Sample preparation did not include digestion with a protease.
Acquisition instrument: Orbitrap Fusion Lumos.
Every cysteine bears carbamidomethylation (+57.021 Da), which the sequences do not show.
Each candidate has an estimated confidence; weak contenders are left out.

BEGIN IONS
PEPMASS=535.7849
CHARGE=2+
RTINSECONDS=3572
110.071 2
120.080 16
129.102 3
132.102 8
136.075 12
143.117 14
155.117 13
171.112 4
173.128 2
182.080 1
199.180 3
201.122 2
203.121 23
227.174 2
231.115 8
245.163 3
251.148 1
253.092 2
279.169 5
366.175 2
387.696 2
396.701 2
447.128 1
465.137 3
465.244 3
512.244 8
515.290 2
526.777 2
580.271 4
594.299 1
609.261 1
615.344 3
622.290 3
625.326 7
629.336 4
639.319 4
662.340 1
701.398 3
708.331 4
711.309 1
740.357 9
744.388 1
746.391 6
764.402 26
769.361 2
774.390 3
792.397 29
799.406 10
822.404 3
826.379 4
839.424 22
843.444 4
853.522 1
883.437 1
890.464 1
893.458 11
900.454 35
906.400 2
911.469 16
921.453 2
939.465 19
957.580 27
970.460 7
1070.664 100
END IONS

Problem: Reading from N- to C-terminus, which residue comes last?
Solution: L/I, leucine or isoleucine.

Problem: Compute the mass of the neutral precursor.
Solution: 1069.555 Da [(m/z − 1.00728) × 2].

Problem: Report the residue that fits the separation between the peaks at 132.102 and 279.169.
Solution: The interval measures 147.067 and matches phenylalanine (F), residue mass 147.068.

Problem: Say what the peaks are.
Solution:
m/z 900.454: y(7)
m/z 792.397: b(7)
m/z 764.402: a(7)
m/z 939.465: b(8)
m/z 911.469: a(8)
m/z 120.080: Imm-F
m/z 143.117: a(2)
m/z 136.075: Imm-Y
m/z 799.406: y(6)
m/z 132.102: y(1)
m/z 279.169: y(2)
m/z 629.336: b(6)
m/z 171.112: b(2)
m/z 774.390: b(7)-H2O
m/z 526.777: precursor-H2O 2+
m/z 387.696: b(7)-H2O 2+
m/z 921.453: b(8)-H2O
m/z 515.290: b(5)
m/z 396.701: b(7) 2+

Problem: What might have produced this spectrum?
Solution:
  GLTSRNYFL: 99%

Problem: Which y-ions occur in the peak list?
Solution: y1, y2, y6 and y7.

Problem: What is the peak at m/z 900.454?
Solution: The peak at m/z 900.454 comes from y(7), that is, the last 7 residues (TSRNYFL), charge 1+.